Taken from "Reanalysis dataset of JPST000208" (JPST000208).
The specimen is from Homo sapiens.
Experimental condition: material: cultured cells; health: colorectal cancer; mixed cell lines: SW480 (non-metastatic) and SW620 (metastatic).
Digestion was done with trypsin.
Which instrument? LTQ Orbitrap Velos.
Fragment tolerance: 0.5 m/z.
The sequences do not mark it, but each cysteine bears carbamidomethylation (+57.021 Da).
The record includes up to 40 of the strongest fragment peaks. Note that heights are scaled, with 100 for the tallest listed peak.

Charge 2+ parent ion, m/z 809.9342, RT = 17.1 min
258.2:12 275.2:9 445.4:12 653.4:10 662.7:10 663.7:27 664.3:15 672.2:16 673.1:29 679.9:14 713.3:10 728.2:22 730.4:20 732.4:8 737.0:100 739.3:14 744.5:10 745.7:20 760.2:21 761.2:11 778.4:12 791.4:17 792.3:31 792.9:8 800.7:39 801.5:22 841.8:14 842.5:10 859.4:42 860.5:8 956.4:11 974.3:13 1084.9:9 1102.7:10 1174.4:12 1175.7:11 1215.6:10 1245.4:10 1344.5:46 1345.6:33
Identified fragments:
m/z 275.2: y2+
m/z 730.4: y6+
m/z 859.4: y7+
m/z 974.3: y8+
m/z 1215.6: y10+
m/z 672.2: y11++
m/z 760.2: b6+
m/z 1174.4: b9+
m/z 1245.4: b10+
m/z 1344.5: b11+
m/z 713.3: y6-NH3+
m/z 956.4: y8-H2O+
m/z 258.2: b2-H2O+ or y2-NH3+
m/z 445.4: y4+ or b7++
m/z 800.7: precursor-H2O++
m/z 761.2: b6+ isotope
m/z 860.5: y7+ isotope
m/z 1345.6: b11+ isotope
Peptide call: FKQLQDEREAVQK
Assignment confidence: 0.98
Also possible: nothing close
PTMs: none | Molecular formula: C70H115N21O23 | Theoretical neutral mass: 1617.8475 Da | Cleavages seen: 8 of 12 | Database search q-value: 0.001 | Organism: Homo sapiens | Measured neutral mass: 1617.854 Da | Order not shown by the fragments: F1-K2, L4-Q5, R8-E9, Q12-K13